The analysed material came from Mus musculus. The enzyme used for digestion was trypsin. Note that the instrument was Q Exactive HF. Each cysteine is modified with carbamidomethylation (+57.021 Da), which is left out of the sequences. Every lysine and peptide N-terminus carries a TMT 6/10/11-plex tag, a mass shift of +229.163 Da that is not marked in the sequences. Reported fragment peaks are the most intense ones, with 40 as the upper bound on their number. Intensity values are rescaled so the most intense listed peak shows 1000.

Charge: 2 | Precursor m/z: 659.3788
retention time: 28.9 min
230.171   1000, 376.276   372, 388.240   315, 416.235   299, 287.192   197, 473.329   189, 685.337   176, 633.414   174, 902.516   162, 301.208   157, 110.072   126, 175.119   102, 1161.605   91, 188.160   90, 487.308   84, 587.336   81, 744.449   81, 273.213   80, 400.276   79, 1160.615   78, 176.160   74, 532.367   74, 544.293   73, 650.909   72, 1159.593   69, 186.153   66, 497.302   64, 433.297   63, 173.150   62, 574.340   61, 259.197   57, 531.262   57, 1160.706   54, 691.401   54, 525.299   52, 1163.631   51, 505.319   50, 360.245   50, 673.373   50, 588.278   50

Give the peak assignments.
376.276 y1 +K
532.367 y3 +GV
633.414 y4 +T
902.516 y7 +PGD
287.192 b1 +G
416.235 b2 +E
685.337 b5 +PGD
259.197 a1
388.240 a2
230.171 whole tag

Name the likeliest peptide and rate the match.
GEPGDTGVK
How sure: 99%

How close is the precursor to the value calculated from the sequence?
By calculation the m/z is 659.3744, which means an error of +6.7 ppm.

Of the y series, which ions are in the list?
y1, y3, y4 and y7.

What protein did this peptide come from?
Collagen alpha-1(I) chain (Col1a1, P11087), residues 816 to 824.

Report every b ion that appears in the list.
b1, b2 and b5.